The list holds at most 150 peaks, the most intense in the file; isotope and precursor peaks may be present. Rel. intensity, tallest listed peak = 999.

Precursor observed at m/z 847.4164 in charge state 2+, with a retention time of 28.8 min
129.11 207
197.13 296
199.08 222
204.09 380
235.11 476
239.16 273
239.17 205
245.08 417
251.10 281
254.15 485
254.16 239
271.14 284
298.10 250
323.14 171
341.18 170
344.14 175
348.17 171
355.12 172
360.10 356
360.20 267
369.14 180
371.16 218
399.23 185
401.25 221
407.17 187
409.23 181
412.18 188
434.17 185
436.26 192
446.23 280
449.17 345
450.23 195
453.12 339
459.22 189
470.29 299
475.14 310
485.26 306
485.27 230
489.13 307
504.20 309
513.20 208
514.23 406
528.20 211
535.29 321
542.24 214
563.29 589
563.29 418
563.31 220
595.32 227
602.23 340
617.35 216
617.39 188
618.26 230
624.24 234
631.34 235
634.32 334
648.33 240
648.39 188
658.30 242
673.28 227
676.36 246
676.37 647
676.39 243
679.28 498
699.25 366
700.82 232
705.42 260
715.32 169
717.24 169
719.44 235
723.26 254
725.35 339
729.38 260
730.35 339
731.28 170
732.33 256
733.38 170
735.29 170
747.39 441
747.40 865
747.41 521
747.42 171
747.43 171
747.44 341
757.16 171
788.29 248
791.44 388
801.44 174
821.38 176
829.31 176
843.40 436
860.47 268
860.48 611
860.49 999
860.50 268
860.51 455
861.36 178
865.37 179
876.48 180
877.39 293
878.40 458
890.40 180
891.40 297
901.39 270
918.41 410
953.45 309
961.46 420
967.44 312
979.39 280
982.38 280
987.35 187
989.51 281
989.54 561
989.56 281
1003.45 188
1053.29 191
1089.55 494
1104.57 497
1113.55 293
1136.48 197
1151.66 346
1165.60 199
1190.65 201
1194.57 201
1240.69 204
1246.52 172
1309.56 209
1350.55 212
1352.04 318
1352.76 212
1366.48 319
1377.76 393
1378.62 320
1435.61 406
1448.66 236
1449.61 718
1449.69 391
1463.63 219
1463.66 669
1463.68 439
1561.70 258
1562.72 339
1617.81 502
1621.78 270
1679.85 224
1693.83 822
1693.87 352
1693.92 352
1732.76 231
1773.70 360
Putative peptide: GPHTAVLALEDEDDVL - strong
Monoisotopic mass: 1692.8206 Da | Mass error: -1.4 ppm | Share of listed intensity explained: 11% | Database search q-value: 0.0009 | Precursor neutral mass: 1692.818 Da
Peak identities:
1693.83: parent
1463.66: b14
676.37: b7
989.54: b10
747.41: b8
1104.57: b11
563.29: b6
1562.72: b15
860.50: b9
732.33: b14 2+

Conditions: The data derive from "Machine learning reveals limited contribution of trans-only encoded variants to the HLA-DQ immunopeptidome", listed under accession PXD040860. The sample originates from Homo sapiens. Conditions of this sample: run type: fraction series; strain: IHW09084; material: HLA-homozygous B lymphoblastoid cells; medium: RPMI with 15% fetal bovine serum and sodium pyruvate; extract: HLA-DQ-bound peptides (SPVL3 antibody affinity eluate); fraction: RP-HPLC fraction 23. The peptides were measured without protease digestion. Acquisition instrument: TripleTOF 5600.